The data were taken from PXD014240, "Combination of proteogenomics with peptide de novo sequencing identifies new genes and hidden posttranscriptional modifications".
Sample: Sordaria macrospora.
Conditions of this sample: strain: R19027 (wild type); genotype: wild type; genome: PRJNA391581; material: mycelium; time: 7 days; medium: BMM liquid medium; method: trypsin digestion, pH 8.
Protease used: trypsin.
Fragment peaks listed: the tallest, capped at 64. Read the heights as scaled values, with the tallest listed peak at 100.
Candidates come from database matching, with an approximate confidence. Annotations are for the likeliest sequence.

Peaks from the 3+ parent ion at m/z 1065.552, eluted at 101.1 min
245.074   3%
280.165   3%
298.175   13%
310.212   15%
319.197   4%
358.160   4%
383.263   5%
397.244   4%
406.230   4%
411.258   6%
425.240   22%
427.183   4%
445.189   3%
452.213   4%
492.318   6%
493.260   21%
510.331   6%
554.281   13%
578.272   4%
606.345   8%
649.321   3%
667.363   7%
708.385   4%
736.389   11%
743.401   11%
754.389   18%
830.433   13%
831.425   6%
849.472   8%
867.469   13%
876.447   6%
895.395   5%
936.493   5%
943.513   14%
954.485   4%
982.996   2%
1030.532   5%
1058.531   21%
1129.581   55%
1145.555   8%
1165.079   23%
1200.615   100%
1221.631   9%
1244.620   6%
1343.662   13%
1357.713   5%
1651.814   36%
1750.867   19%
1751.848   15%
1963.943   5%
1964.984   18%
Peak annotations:
mz,ion
319.197,y3 +TAK
406.230,y4 +S
493.260,y5 +S
606.345,y6 +I
743.401,y7 +H
830.433,y8 +S
943.513,y9 +L
1058.531,y10 +D
1129.581,y11 +A
1200.615,y12 +A
1651.814,y17
1750.867,y18 +V
1964.984,y20 +DV
982.996,y20++
298.175,b3 +LSP
411.258,b4 +L
510.331,b5 +V
754.389,b7 +DE
867.469,b8 +L
280.165,b3-H2O
492.318,b5-H2O
736.389,b7-H2O
849.472,b8-H2O
936.493,b9-H2O
383.263,a4
245.074,int(DE)
310.212,int(PLV)
358.160,int(DEL)
397.244,int(SPLV)
425.240,int(PLVD)
445.189,int(DELS)
554.281,int(PLVDE)
667.363,int(PLVDEL)
Possible sequences:
  LSPLVDELSLYDVVN[-17.0265]TPGVAADLSHISSTAK - moderate, 70%
Precursor neutral mass: 3193.634 Da